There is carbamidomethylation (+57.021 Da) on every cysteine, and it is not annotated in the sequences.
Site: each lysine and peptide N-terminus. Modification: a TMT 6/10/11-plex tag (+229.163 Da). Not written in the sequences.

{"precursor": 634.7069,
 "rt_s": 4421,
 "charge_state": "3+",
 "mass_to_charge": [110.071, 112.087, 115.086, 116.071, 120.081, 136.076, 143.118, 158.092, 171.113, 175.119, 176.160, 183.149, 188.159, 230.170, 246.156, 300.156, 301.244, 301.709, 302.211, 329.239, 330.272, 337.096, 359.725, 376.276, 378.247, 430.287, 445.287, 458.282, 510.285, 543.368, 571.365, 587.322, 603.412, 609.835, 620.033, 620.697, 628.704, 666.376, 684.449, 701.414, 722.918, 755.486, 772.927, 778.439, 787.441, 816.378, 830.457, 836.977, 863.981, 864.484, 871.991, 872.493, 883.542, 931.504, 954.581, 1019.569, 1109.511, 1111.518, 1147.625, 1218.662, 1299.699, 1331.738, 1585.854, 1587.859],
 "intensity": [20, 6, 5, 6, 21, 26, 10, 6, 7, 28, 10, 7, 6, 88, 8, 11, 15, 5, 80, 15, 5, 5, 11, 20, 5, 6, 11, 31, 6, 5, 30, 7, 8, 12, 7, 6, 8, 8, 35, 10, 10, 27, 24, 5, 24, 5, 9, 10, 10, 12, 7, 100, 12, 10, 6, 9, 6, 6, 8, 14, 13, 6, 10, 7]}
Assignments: 112.087 = immonium R-NH3 | 230.170 = intact tag | 301.244 = a(1) | 302.211 = y(3)^2 | 329.239 = b(1) | 359.725 = y(4)^2 | 376.276 = y(1) | 430.287 = a(2) | 458.282 = b(2) | 510.285 = y(7)^2 | 543.368 = a(3) | 571.365 = b(3) | 603.412 = y(3) | 609.835 = y(9)^2 | 628.704 = prec-H2O^3 | 666.376 = y(10)^2 | 684.449 = b(4) | 701.414 = y(4)-NH3 | 722.918 = y(11)^2 | 755.486 = b(5) | 778.439 = y(12)-H2O^2 | 787.441 = y(12)^2 | 830.457 = y(5)-NH3 | 883.542 = b(6) | 931.504 = y(6)-NH3 | 954.581 = b(7) | 1019.569 = y(7) | 1147.625 = y(8) | 1218.662 = y(9) | 1299.699 = b(10) | 1331.738 = y(10)
Suggested sequence: VELLAQATEDARK
How sure: very high
Modified residues: only the fixed ones
Calculated monoisotopic mass: 1901.0988 Da
Precursor mass error: +0.1 ppm
Intensity explained: 57%
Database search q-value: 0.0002
From protein: SIMPL domain-containing protein (Synpcc7942_2326, Q31KR3)
Precursor neutral mass: 1901.099 Da

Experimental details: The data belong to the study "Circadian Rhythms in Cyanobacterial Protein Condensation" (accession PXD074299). Sampled organism(s): Synechococcus elongatus PCC 7942 = FACHB-805. The study asks how the circadian clock controls glycogen metabolism in the cyanobacterium Synechococcus elongatus PCC 7942, focusing on rhythmic condensation of glycogen synthase GlgA. Cells collected at dawn and dusk were separated into insoluble pellet and soluble supernatant fractions, and their proteomes were compared by TMT-labelled quantitative proteomics. Sample details: strain: PCC 7942; time: dawn; extract: soluble supernatant fraction. The peptides come from proteins digested with trypsin. Mass spectrometer: Orbitrap Fusion Lumos. Fragmentation method: HCD.